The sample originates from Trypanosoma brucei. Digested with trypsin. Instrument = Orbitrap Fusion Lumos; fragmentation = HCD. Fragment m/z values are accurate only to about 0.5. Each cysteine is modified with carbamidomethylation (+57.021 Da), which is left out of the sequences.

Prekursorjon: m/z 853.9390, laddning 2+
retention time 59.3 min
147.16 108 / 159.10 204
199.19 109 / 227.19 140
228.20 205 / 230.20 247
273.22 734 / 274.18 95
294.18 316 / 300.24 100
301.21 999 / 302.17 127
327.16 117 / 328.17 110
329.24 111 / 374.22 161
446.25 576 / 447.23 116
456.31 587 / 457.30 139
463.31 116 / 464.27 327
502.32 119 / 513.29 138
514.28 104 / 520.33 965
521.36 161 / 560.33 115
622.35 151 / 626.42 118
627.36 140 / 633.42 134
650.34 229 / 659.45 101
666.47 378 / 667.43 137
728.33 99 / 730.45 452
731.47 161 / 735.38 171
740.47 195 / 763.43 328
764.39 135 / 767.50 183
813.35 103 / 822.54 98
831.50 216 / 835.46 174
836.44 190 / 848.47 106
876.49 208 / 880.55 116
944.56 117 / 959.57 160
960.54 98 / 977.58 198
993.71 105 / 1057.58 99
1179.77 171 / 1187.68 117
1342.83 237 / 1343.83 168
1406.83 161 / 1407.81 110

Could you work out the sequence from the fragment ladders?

The precursor at m/z 853.9390 with charge 2+ has a neutral mass of 1705.863 Da.

y ions, from the C-terminus, starting at water plus a proton (19.018):
y1 147.16: +128.14 = K/Q
y2 294.18: +147.02 = maybe F, or M(+15.99)
y4 520.33: +226.15 = a gap that could be E + P, or L/I + L/I
y5 633.42: +113.09 = L/I
y6 730.45: +97.03 = P
y7 831.50: +101.05 = T
y8 944.56: +113.06 = L/I
y9 1057.58: +113.02 = L/I
y11 1406.83: +349.25 = a gap that could be W + Y
The last y ion falls 300.04 short of MH+, which corresponds to a gap that could be H + Y, or N + W

b ladder, starting at 1.007 for a proton, read from the N-terminus:
b2 301.21: +300.20 = a gap that could be H + Y, or N + W
b3 464.27: +163.06 = Y
b4 650.34: +186.07 = W
b5 763.43: +113.09 = L/I
b6 876.49: +113.06 = L/I
b7 977.58: +101.09 = T
b9 1187.68: +210.10 = a gap that could be L/I + P

Reading, N- to C-terminus: (300.20 Da)YWLLTPL(226.15 Da)(147.02 Da)(K/Q) (unresolved stretches are given as masses). Read L as L or I.

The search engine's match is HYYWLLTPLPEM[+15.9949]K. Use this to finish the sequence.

Gap 300.20 -> HY (300.122)
Gap 226.15 -> PE (226.095)
Gap 147.02 -> M[+15.9949] (147.035)
Peptide mass: 1705.854 Da (calculated).

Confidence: 99%
Peak annotations:
* 301.21 = b2
* 520.33 = y4
* 273.22 = a2
* 446.25 = b3-H2O
* 730.45 = y6
* 763.43 = b5
* 464.27 = b3
* 294.18 = y2
* 650.34 = b4
* 831.50 = y7
* 876.49 = b6
* 159.10 = imm W
* 977.58 = b7
* 735.38 = a5
* 731.47 = y6 13C
* 1406.83 = y11
* 521.36 = y4 13C
* 959.57 = b7-H2O
* 622.35 = a4
* 764.39 = b5 13C
* 633.42 = y5
* 502.32 = y4-H2O
* 944.56 = y8
* 1187.68 = b9
* 447.23 = b3-H2O 13C
* 1407.81 = y11 13C
* 147.16 = y1
* 848.47 = a6
* 1057.58 = y9
* 960.54 = b7-H2O 13C